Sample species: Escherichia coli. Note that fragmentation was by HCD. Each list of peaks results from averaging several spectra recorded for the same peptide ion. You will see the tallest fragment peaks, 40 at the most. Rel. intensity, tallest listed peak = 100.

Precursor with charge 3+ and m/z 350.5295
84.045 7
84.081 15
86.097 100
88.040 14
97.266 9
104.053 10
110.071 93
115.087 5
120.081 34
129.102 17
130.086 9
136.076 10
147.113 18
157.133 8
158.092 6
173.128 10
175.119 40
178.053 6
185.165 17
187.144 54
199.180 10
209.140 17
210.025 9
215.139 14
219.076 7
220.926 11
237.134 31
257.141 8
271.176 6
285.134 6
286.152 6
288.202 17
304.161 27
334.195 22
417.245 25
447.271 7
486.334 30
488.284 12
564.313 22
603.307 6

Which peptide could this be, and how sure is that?
1. HVPLDALER (0.99)

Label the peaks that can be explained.
L/I immonium 86.097, H immonium 110.071, y1+ 175.119, b2+ 237.134, y2+ 304.161, y3+ 417.245, a2+ 209.140, D immonium 88.040, y4+ 488.284, E-H2O immonium 84.045, b4+ 447.271, y5+ 603.307, y2-H2O+ 286.152, y1-NH3+ 158.092

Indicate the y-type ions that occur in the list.
y1, y2, y3, y4 and y5.

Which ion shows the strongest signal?
m/z 86.097: L/I immonium, the immonium ion of leucine or isoleucine.